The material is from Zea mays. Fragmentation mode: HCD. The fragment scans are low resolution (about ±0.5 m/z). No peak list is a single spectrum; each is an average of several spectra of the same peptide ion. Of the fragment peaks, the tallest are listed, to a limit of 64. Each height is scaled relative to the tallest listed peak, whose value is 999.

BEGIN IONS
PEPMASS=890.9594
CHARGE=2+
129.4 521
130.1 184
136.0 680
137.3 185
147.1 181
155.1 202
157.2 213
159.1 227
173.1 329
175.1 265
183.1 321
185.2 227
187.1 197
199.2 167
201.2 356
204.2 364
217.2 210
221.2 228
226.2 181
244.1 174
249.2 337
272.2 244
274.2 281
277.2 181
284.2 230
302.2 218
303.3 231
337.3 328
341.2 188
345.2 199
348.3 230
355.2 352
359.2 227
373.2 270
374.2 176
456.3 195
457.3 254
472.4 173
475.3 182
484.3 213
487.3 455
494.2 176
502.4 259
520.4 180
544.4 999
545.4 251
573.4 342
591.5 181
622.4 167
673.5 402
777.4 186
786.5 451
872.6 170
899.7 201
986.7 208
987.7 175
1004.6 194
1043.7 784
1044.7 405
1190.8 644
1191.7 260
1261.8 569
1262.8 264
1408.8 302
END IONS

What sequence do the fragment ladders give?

A precursor at m/z 890.9594 with charge 2+ means a neutral mass of 1779.904 Da.

y series read C-terminus first; origin at water plus a proton (19.018):
y1 147.1: +128.1 = K/Q
y2 204.2: +57.1 = G
y3 303.3: +99.1 = V
y5 487.3: +184.0 = maybe A + L/I, or P + S; order not shown
y6 544.4: +57.1 = G
y7 673.5: +129.1 = E
y8 786.5: +113.0 = L/I
y9 899.7: +113.2 = L/I
y10 986.7: +87.0 = S
y11 1043.7: +57.0 = G
y12 1190.8: +147.1 = F
y13 1261.8: +71.0 = A
y14 1408.8: +147.0 = F
Final y -> MH+: 372.1 = tentatively W + W

b series, read from the N-terminus, beginning at a proton (1.007):
b2 201.2: +200.2 = maybe A + E, or C + P, or L/I + S, or T + V; order not shown
b3 272.2: +71.0 = A
b4 373.2: +101.0 = T
b5 520.4: +147.2 = F
b6 591.5: +71.1 = A

Reading, N- to C-terminus: <200.2>ATFAFGSLLEG<184.0>VG(K/Q) (unresolved stretches are given as masses). L is written for L/I.

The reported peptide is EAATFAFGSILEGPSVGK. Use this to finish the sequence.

Gap 200.2 -> EA (200.080)
Gap 184.0 -> PS (184.085)
Peptide mass: 1779.904 Da (calculated).

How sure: firm, 99%
Ion assignments: [(544.4, "y6"), (1043.7, "y11"), (1190.8, "y12"), (1261.8, "y13"), (487.3, "y5"), (786.5, "y8"), (1044.7, "y11 M+1"), (673.5, "y7"), (204.2, "y2"), (201.2, "b2"), (355.2, "b4-H2O"), (573.4, "b6-H2O"), (173.1, "a2"), (183.1, "b2-H2O"), (1408.8, "y14"), (373.2, "b4"), (1262.8, "y13 M+1"), (1191.7, "y12 M+1"), (502.4, "b5-H2O"), (545.4, "y6 M+1"), (272.2, "b3"), (303.3, "y3"), (986.7, "y10"), (899.7, "y9"), (777.4, "b8-H2O"), (130.1, "y1-NH3"), (591.5, "b6"), (147.1, "y1"), (520.4, "b5"), (244.1, "a3"), (622.4, "y13-H2O(2+)")]